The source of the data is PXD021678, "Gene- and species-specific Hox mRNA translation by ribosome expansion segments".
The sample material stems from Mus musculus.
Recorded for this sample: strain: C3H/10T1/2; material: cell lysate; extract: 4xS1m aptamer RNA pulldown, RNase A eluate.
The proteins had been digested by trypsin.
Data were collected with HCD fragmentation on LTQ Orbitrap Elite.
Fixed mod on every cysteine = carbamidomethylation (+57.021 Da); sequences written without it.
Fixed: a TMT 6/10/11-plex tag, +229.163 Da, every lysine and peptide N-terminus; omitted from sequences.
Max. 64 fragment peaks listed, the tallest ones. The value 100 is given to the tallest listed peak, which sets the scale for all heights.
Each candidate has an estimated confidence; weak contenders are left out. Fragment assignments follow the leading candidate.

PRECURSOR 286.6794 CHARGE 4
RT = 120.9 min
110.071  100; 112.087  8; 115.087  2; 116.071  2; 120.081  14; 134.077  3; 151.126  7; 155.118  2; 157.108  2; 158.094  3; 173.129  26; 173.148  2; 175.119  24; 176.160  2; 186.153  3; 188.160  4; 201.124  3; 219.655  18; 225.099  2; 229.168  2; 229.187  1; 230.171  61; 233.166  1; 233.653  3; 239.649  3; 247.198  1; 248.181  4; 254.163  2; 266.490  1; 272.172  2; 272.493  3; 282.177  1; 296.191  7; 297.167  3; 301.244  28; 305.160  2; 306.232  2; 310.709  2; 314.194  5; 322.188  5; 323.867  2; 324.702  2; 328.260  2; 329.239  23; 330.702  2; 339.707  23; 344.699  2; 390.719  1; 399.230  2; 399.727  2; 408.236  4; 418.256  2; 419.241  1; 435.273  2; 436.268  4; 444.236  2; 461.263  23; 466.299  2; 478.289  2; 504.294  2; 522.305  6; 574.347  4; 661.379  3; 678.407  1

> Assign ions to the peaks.
* 175.119 = y1 +R
* 478.289 = y3 +FR
* 239.649 = y3^2
* 296.191 = y4^2 +L
* 678.407 = y5 +S
* 339.707 = y5^2
* 408.236 = y6^2 +H
* 272.493 = y6^3
* 329.239 = b1 +V
* 466.299 = b2 +H
* 233.653 = b2^2
* 323.867 = b6^3
* 157.108 = y1-H2O
* 158.094 = y1-NH3
* 314.194 = y2-NH3
* 461.263 = y3-NH3
* 574.347 = y4-NH3
* 661.379 = y5-NH3
* 330.702 = y5-H2O^2
* 399.230 = y6-H2O^2
* 399.727 = y6-NH3^2
* 324.702 = b4-H2O^2
* 301.244 = a1
* 282.177 = precursor-H2O^4
* 173.129 = internal SL-CO
* 201.124 = internal SL
* 225.099 = internal HS
* 504.294 = internal SLFR
* 110.071 = H immonium
* 112.087 = R-NH3 immonium
* 120.081 = F immonium
* 230.171 = cleaved tag

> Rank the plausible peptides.
* VHSLFRR (firm, 99%)

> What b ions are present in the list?
b1, b2 and b6.

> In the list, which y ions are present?
y1, y3, y4, y5 and y6.

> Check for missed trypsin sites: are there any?
After R6; 1 in total.